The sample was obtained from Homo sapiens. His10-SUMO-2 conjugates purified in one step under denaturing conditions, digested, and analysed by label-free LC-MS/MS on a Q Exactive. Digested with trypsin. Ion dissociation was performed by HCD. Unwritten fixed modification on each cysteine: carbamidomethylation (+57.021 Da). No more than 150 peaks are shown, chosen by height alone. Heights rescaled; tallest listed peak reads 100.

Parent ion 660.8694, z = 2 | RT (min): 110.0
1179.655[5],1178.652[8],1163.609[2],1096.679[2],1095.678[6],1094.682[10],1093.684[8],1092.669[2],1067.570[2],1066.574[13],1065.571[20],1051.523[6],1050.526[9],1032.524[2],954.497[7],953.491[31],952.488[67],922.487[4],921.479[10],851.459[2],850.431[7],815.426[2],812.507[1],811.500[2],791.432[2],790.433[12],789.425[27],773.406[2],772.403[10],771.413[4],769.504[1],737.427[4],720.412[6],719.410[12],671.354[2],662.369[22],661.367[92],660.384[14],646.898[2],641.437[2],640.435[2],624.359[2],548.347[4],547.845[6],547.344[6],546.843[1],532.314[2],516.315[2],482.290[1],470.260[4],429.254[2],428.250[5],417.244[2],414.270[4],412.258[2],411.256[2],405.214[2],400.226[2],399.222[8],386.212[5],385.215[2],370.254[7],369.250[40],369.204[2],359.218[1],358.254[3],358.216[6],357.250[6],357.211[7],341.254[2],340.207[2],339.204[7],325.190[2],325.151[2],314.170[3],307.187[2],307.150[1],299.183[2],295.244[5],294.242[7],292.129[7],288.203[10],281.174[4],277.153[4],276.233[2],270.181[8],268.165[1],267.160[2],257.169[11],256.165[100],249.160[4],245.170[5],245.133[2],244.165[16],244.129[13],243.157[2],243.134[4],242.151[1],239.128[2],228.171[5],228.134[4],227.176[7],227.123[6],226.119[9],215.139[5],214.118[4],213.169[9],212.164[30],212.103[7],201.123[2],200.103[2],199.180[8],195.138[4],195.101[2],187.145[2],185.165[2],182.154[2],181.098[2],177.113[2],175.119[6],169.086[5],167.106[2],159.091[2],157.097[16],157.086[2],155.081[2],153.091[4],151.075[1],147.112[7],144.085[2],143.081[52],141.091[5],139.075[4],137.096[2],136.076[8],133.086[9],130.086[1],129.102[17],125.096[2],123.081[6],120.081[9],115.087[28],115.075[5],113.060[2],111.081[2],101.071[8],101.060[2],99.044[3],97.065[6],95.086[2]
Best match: (carb)-VLLYQPFELR (0.99)
PTMs: carbamylation on the N-terminus; Precursor mass error: +0.4 ppm; Share of listed intensity explained: 49%; Protein match: Structure-specific endonuclease subunit SLX4 (SLX4, Q8IY92); Neutral mass: 1319.724 Da
Ions assigned:
175.119 y1
288.203 y2
417.244 y3
789.425 y6
952.488 y7
1065.571 y8
1178.652 y9
143.081 b1
256.165 b2
369.250 b3
532.314 b4
771.413 y6-H2O
772.403 y6-NH3
386.212 y6-H2O++
115.087 a1
228.171 a2
341.254 a3
199.180 internal LL-CO
215.139 internal EL-CO
226.119 internal QP
227.176 internal LL
243.134 internal EL
249.160 internal LY-CO
277.153 internal LY
292.129 internal YQ
405.214 internal LYQ
101.071 immonium Q
120.081 immonium F
136.076 immonium Y
144.085 b1 iso1
257.169 b2 iso1
370.254 b3 iso1
773.406 y6-NH3 iso1
790.433 y6 iso1
791.432 y6 iso2
953.491 y7 iso1
954.497 y7 iso2
1066.574 y8 iso1
1067.570 y8 iso2
1179.655 y9 iso1